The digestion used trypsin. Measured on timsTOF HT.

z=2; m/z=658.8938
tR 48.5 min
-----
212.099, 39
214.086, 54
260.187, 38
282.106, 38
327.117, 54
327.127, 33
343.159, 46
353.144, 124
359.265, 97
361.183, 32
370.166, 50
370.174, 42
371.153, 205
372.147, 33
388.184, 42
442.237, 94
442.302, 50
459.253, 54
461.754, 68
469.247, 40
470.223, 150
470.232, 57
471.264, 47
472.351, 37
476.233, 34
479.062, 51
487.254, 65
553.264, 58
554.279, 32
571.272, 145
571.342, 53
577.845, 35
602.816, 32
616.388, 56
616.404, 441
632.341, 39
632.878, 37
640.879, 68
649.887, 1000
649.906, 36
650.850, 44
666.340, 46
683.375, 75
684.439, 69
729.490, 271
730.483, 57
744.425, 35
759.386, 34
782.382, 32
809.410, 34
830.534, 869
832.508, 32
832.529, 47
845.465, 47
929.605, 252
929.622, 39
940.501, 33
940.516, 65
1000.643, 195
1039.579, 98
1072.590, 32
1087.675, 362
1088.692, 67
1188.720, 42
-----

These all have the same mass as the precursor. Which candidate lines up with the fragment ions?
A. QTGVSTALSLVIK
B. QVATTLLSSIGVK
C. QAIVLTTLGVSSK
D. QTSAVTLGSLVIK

Final answer: D, QTSAVTLGSLVIK. b and y ions that find a matching peak: 4 for A, 1 for B, 1 for C and 11 for D.

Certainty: very high, 99%
Peaks accounted for:
y3: 359.27
b4-H2O: 370.17
b4-NH3: 371.15
b4: 388.18
b5-NH3: 470.22
y4: 472.35
b5: 487.25
b6-NH3: 571.27
y6: 616.40
p-H2O^2: 649.89
b7-H2O: 683.38
y7: 729.49
y8: 830.53
y9: 929.61
b10-H2O: 940.52
y10: 1000.64
b11-H2O: 1039.58
y11: 1087.68
y12: 1188.72